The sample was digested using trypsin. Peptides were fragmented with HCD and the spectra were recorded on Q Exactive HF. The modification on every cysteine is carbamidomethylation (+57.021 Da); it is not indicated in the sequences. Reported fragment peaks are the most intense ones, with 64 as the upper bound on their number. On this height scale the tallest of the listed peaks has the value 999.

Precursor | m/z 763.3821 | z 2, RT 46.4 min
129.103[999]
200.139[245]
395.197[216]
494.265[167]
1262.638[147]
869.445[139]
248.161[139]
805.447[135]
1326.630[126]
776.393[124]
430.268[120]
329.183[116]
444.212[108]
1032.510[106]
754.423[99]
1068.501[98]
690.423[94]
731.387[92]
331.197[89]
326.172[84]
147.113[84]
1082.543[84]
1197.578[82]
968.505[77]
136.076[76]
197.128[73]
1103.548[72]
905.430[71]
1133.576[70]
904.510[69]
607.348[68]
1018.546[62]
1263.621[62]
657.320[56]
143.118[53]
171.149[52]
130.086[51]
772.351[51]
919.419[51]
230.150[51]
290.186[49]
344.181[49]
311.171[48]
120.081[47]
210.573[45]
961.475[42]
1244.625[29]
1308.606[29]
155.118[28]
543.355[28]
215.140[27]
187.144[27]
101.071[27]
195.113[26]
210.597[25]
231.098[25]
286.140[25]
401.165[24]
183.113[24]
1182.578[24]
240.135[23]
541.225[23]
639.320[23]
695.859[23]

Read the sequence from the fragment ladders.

For precursor m/z 763.3821 and charge 2+: neutral mass 1524.750 Da.

The y series goes from the C-terminus, and its starting value is water plus a proton (19.018):
y1 147.113: +128.095 = K
y2 248.161: +101.048 = T
y3 395.197: +147.036 = M(+15.99)
y4 494.265: +99.068 = V
y5 607.348: +113.083 = L/I
y6 754.423: +147.075 = F
y7 869.445: +115.022 = D
y8 968.505: +99.060 = V
y9 1082.543: +114.038 = N
y10 1197.578: +115.035 = D
y11 1326.630: +129.052 = E
MH+ exceeds the last y ion by 199.13, corresponding to tentatively A + K, order unknown

b ions read from the N-terminal end; the starting point is a proton (1.007):
b2 200.139: +199.132 = tentatively A + K, order unknown
b3 329.183: +129.044 = E
b4 444.212: +115.029 = D
b6 657.320: +213.108 = tentatively G + R, or N + V, order unknown
b7 772.351: +115.031 = D
b8 919.419: +147.068 = F
b9 1032.510: +113.091 = L/I

Together the steps give <199.132>EDNVDFLVM[Oxidation]TK, with each open stretch written as its mass. L = Leu or Ile.

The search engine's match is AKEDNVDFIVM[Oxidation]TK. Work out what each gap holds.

199.132: AK, 199.132 by calculation
Whole peptide: calculated 1524.749 Da, measured 1524.750.

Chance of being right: 99%
Assignments: 129.103: y1-H2O, 200.139: b2, 395.197: y3, 494.265: y4, 869.445: y7, 248.161: y2, 805.447: y7-CH4SO, 1326.630: y11, 430.268: y4-CH4SO, 329.183: b3, 444.212: b4, 1032.510: b9, 754.423: y6, 690.423: y6-CH4SO, 731.387: precursor-CH4SO^2, 331.197: y3-CH4SO, 147.113: y1, 1082.543: y9, 1197.578: y10, 968.505: y8, 904.510: y8-CH4SO, 607.348: y5, 657.320: b6, 130.086: y1-NH3, 772.351: b7, 919.419: b8, 230.150: y2-H2O, 311.171: b3-H2O, 120.081: imm F, 1308.606: y11-H2O, 543.355: y5-CH4SO, 183.113: b2-NH3, 541.225: b5-NH3